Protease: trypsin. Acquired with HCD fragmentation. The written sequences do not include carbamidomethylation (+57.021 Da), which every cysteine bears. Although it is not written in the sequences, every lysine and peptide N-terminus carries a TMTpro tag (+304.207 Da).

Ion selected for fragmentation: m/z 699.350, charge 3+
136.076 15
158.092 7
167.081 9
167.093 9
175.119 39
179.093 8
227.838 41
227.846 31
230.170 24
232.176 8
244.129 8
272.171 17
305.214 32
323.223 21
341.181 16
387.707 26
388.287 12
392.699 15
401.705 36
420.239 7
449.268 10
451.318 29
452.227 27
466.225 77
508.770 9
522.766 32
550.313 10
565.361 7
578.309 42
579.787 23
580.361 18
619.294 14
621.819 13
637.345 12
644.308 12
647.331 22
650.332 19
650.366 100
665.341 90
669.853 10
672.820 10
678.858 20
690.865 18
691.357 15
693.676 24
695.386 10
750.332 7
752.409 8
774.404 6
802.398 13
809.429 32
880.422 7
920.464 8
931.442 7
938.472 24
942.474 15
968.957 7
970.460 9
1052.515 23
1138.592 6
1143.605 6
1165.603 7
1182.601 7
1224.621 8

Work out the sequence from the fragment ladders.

Precursor at m/z 699.350 and 3+, hence neutral mass 2095.028 Da.

y-ion series, C-terminus onward, starting at 19.018 (water plus a proton):
y1 451.318: +432.300 = K(+304.21)
y2 580.361: +129.043 = E
y3 695.386: +115.025 = D
y4 752.409: +57.023 = G
y5 809.429: +57.020 = G
y6 938.472: +129.043 = E
y7 1052.515: +114.043 = N
y8 1165.603: +113.088 = L/I
Mass difference, last y ion to MH+: 930.43 = a stretch that the mass alone does not identify

Starting from a proton (1.007), the b series reads from the N-terminus:
b2 449.268: +448.261 = tentatively G + S, after taking off the terminal +304.21, order unknown
b3 578.309: +129.041 = E
b4 665.341: +87.032 = S
b5 802.398: +137.057 = H
b6 931.442: +129.044 = E

Sequence with mass gaps: [gap 448.261]ESHELNEGGDEK. L = Leu or Ile.

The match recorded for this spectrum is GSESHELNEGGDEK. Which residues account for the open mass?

(tmtpro)-GS weighs 448.261, for the gap of 448.261.
The whole peptide comes to 2095.031 Da, against 2095.028 measured.

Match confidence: firm
Peak labels: 305.214 whole tag, 392.699 b5-H2O²⁺, 401.705 b5²⁺, 449.268 b2, 451.318 y1, 466.225 b6²⁺, 522.766 b7²⁺, 550.313 a3, 578.309 b3, 579.787 b8²⁺, 580.361 y2, 637.345 a4, 644.308 b9²⁺, 647.331 b4-H2O, 665.341 b4, 672.820 b10²⁺, 693.676 precursor-NH3³⁺, 695.386 y3, 750.332 b12-NH3²⁺, 752.409 y4, 774.404 a5, 802.398 b5, 809.429 y5, 920.464 y6-H2O, 931.442 b6, 938.472 y6, 1052.515 y7, 1165.603 y8